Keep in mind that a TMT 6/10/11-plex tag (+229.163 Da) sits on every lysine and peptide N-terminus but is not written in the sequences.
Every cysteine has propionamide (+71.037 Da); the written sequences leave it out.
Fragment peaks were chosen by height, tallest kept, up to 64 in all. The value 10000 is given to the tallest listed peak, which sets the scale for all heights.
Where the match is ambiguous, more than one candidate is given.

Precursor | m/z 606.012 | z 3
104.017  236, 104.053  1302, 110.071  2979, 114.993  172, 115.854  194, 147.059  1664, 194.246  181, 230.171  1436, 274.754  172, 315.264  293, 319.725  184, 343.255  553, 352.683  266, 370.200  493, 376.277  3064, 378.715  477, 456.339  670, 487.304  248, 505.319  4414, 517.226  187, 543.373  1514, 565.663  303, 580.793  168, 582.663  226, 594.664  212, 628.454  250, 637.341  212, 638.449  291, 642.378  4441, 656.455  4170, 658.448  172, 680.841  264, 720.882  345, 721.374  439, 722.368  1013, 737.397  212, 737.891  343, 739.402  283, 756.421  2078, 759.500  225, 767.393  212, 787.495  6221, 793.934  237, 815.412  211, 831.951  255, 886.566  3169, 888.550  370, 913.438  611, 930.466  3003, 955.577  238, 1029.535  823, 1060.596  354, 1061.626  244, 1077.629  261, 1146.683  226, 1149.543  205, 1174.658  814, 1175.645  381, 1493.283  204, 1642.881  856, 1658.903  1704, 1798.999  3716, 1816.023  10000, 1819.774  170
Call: LLSLMVCNHEK
Confidence: 99%
Modifications: only the fixed ones
Calculated mass: 1815.0152 Da
Cleavages seen: 10 of 10
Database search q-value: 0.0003
Protein match: Neurofibromin (Nf1, Q04690)
Taxon: Mus musculus
Residues whose order the peaks leave open: none
Peak assignments:
104.017  236 <unassigned>, 104.053  1302 <imm(M)>, 110.071  2979 <imm(H)>, 114.993  172 <unassigned>, 115.854  194 <unassigned>, 147.059  1664 <unassigned>, 194.246  181 <unassigned>, 230.171  1436 <tag ion>, 274.754  172 <unassigned>, 315.264  293 <a1>, 319.725  184 <unassigned>, 343.255  553 <b1>, 352.683  266 <unassigned>, 370.200  493 <y4-NH3++>, 376.277  3064 <y1>, 378.715  477 <y4++>, 456.339  670 <b2>, 487.304  248 <y2-H2O>, 505.319  4414 <y2>, 517.226  187 <unassigned>, 543.373  1514 <b3>, 565.663  303 <unassigned>, 580.793  168 <y7++>, 582.663  226 <unassigned>, 594.664  212 <unassigned>, 628.454  250 <unassigned>, 637.341  212 <y8++>, 638.449  291 <b4-H2O>, 642.378  4441 <y3>, 656.455  4170 <b4>, 658.448  172 <unassigned>, 680.841  264 <unassigned>, 720.882  345 <b10++>, 721.374  439 <unassigned>, 722.368  1013 <unassigned>, 737.397  212 <y10++>, 737.891  343 <unassigned>, 739.402  283 <y4-NH3>, 756.421  2078 <y4>, 759.500  225 <a5>, 767.393  212 <unassigned>, 787.495  6221 <b5>, 793.934  237 <unassigned>, 815.412  211 <unassigned>, 831.951  255 <unassigned>, 886.566  3169 <b6>, 888.550  370 <unassigned>, 913.438  611 <y5-NH3>, 930.466  3003 <y5>, 955.577  238 <unassigned>, 1029.535  823 <y6>, 1060.596  354 <unassigned>, 1061.626  244 <unassigned>, 1077.629  261 <unassigned>, 1146.683  226 <unassigned>, 1149.543  205 <unassigned>, 1174.658  814 <b8>, 1175.645  381 <unassigned>, 1493.283  204 <unassigned>, 1642.881  856 <unassigned>, 1658.903  1704 <unassigned>, 1798.999  3716 <unassigned>, 1816.023  10000 <prec>, 1819.774  170 <unassigned>

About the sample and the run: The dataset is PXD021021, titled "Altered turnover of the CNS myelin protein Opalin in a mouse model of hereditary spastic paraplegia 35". Material from Mus musculus was analysed. Conditions of this sample: material: brain myelin; mixed conditions: wild type and FA2H knockout at 6, 13 and 17 months. For digestion, trypsin was used. Instrument of acquisition: LTQ Orbitrap Velos. Fragment peaks have been charge-reduced to 1+ wherever their charge could be determined.